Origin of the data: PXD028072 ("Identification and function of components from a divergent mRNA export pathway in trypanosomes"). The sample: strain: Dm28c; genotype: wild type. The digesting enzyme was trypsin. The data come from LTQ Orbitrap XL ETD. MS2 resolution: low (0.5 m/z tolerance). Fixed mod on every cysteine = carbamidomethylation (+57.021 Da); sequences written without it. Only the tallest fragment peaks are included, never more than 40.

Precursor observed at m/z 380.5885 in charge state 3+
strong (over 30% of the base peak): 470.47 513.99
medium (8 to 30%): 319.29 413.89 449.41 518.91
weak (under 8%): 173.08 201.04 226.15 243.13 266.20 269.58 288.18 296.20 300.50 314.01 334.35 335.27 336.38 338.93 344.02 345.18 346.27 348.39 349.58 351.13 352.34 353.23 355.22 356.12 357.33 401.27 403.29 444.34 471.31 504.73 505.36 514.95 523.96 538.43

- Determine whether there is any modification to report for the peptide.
  No.

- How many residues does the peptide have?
  Number of residues: 10.

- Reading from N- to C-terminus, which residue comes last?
  Lysine (K).

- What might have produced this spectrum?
  ISLLLRPLSK [99%]

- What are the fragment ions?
  y6^2 at 357.33; y7^2 at 413.89; y4 at 444.34; y8^2 at 470.47; y9^2 at 513.99

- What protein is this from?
  DUF7759 domain-containing protein (TCDM_02518, V5BVR1), residues 214 to 223.

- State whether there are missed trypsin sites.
  The peptide contains none.

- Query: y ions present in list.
  y4, y6, y7, y8 and y9.